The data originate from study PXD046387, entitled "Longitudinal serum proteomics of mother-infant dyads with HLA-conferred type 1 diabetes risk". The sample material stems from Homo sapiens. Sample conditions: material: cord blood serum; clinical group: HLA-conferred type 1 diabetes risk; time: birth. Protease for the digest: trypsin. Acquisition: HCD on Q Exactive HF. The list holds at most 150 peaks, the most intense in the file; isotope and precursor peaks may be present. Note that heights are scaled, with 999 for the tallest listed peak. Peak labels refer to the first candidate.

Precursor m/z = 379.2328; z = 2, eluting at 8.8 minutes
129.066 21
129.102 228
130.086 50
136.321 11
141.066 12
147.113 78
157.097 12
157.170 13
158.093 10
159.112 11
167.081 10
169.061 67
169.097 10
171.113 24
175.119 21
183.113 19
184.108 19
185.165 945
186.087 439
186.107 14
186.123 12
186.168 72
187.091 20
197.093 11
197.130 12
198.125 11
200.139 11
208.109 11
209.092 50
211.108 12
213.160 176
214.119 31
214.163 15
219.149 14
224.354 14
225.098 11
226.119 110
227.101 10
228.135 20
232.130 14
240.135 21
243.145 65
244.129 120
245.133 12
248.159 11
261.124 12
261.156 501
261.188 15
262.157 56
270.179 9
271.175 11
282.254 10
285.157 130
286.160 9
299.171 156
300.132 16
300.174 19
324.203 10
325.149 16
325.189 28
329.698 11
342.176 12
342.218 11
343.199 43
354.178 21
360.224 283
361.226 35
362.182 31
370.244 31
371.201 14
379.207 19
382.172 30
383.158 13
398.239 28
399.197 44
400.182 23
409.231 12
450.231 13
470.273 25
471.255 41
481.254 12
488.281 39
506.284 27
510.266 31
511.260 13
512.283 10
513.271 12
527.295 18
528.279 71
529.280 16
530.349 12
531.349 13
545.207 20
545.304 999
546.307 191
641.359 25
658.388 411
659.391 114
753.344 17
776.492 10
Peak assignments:
129.102  y1-18
130.086  y1-17
147.113  y1
158.093  int. GQ-28
171.113  int. LG
185.165  a2
186.087  int. GQ
186.123  int. VN-28
200.139  int. QV-28
213.160  b2
214.119  int. VN
214.163  b2+i
228.135  int. QV
243.145  y2-18
244.129  y2-17
245.133  y2-17+i
261.156  y2
262.157  y2+i
270.179  b3
285.157  int. GQV
286.160  int. GQV+i
299.171  int. LGQ
300.174  int. LGQ+i
329.698  y6^2
342.176  int. QVN
343.199  y3-17
360.224  y3
361.226  y3+i
370.244  a4
398.239  b4
399.197  int. GQVN
470.273  y4-18
471.255  y4-17
488.281  y4
528.279  y5-17
529.280  y5-17+i
545.304  y5
546.307  y5+i
641.359  y6-17
658.388  y6
659.391  y6+i
Best candidate: VLGQVNK
Est. probability: 99%
Competing matches: none close
Mods: none
Chemical formula: C33H60N10O10
Theoretical neutral mass: 756.4494 Da
Intensity explained: 83%
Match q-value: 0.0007
From protein: Complement C5 (C5, P01031)
Residues: 1085-1091